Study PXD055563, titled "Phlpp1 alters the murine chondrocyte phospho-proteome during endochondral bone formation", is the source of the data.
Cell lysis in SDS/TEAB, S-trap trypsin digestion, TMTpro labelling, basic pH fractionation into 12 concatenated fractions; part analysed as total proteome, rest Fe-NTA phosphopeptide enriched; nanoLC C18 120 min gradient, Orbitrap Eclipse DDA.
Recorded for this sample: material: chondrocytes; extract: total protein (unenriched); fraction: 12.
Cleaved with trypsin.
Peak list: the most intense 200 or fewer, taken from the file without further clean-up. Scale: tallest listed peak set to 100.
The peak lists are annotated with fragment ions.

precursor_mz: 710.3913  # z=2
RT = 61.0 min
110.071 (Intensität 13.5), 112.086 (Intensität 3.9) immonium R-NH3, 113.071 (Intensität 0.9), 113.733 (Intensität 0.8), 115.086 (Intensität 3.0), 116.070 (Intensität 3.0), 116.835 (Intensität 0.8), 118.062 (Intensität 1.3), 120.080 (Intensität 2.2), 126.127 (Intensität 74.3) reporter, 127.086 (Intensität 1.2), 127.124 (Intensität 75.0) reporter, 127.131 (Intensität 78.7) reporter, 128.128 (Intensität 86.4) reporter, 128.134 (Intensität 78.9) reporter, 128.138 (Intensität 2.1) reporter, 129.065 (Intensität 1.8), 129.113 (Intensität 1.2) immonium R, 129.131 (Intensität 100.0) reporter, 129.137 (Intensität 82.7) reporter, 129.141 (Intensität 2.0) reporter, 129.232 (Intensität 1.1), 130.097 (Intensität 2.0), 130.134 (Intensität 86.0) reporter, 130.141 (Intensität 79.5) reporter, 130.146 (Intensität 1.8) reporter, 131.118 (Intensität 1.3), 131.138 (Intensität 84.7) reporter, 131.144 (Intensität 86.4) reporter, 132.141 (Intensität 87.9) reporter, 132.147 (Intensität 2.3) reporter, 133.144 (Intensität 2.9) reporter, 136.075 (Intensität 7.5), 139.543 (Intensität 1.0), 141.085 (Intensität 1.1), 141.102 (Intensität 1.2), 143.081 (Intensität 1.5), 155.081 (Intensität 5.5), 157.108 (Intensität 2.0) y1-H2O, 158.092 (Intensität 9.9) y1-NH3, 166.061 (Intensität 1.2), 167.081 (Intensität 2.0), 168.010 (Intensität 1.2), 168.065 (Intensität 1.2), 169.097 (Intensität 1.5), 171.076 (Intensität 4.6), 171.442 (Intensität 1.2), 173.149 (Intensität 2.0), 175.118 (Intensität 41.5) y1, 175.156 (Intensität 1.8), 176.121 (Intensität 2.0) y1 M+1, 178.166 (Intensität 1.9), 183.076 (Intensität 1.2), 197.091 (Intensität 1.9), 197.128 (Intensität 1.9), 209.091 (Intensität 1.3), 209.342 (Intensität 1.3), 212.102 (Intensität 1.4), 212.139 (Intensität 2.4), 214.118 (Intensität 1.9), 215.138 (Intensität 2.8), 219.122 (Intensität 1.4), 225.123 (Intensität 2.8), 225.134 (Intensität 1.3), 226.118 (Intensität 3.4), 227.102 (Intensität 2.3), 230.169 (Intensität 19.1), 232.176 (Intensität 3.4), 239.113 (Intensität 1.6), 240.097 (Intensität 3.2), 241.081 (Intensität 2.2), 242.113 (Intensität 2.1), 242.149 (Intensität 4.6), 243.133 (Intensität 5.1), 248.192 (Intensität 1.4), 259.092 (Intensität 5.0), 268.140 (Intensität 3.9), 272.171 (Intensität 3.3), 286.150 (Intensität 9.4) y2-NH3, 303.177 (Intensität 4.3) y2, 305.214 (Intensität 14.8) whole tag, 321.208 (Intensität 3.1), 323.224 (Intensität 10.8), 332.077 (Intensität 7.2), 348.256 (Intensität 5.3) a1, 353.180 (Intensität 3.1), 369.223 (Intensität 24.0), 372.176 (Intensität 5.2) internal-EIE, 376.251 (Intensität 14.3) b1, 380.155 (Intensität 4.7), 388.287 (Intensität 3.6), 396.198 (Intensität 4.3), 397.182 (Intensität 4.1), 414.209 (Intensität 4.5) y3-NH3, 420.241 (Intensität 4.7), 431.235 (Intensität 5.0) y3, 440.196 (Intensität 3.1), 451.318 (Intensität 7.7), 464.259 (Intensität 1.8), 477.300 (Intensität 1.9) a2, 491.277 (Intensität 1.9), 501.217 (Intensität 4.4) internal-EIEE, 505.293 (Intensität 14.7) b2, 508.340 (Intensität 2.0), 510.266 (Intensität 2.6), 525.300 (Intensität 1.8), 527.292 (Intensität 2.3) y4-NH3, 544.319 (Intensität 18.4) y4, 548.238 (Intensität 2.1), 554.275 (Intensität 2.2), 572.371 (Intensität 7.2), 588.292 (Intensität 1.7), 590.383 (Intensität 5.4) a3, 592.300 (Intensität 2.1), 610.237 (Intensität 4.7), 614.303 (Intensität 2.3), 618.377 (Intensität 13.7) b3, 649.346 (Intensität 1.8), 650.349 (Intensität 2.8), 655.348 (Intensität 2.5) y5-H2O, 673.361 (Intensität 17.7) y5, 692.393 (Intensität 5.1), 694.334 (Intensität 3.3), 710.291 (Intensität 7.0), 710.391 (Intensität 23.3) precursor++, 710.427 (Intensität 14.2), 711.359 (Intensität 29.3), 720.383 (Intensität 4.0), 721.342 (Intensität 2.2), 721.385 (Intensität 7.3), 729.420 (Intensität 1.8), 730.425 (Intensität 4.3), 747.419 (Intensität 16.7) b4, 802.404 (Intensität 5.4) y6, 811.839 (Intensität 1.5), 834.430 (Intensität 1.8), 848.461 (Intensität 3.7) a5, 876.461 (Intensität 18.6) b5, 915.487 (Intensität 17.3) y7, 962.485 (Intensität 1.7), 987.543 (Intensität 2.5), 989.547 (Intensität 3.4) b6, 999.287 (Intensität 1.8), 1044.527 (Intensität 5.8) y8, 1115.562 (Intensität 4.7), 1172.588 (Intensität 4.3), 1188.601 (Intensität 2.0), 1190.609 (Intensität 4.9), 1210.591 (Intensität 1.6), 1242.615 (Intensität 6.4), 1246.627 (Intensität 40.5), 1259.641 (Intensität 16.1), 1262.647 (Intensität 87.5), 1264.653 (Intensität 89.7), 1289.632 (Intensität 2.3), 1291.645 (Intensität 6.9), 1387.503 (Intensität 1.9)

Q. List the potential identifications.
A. (tmtpro)-AEIEELQQR
Confidence: confident

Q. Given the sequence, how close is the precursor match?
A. theoretical_mz=710.3918; error=-0.7 ppm.

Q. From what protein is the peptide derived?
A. Transcription factor E2F4 (E2f4, Q8R0K9), residues 102 to 110.

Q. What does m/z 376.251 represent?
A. At m/z 376.251 the ion is b1, which denotes the first residue (A), charge 1+.